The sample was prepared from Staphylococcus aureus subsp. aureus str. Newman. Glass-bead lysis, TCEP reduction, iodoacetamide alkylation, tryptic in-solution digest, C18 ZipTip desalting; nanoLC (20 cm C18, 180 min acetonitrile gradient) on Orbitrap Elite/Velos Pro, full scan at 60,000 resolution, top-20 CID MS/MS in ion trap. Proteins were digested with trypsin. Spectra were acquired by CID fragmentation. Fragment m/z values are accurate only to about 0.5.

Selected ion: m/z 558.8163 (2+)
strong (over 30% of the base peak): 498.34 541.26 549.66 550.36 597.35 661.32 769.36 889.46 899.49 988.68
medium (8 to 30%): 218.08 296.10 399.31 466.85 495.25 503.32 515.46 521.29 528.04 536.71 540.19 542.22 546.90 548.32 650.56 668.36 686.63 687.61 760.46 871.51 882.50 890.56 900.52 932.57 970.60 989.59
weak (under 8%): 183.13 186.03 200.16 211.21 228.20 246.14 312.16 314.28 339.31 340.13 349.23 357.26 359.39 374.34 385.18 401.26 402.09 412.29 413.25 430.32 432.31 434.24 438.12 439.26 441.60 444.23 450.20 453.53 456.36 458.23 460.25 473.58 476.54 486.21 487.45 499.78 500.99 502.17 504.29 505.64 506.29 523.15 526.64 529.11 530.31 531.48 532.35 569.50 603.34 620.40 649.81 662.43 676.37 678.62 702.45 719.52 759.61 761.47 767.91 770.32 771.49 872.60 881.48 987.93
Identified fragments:
mz,ion
218.08,y2 +AK
434.24,y4 +TD
548.32,y5 +N
661.32,y6 +I
760.46,y7 +V
889.46,y8 +E
988.68,y9 +V
495.25,y9^2+
228.20,b2 +KV
357.26,b3 +E
456.36,b4 +V
569.50,b5 +I
899.49,b8 +NTD
970.60,b9 +A
530.31,y5-18
211.21,b2-17
339.31,b3-18
340.13,b3-17
439.26,b4-17
881.48,b8-18
882.50,b8-17
871.51,a8 or y8-18
549.66,parent-18^2+
662.43,y6 isotope
761.47,y7 isotope
890.56,y8 isotope
900.52,b8 isotope
989.59,y9 isotope
Candidate peptides:
#1 KVEVINTDAK (near certain, 99%)
Mods: none; Monoisotopic mass: 1115.6186 Da; Precursor error: -0.5 ppm; Intensity explained: 44%; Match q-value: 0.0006; Protein: Uncharacterized protein (NWMN_1323, A0A0H3K8I5); Residues: 14-23; Protein's organism: Staphylococcus aureus; Observed mass: 1115.618 Da; Residues whose order the peaks leave open: T7-D8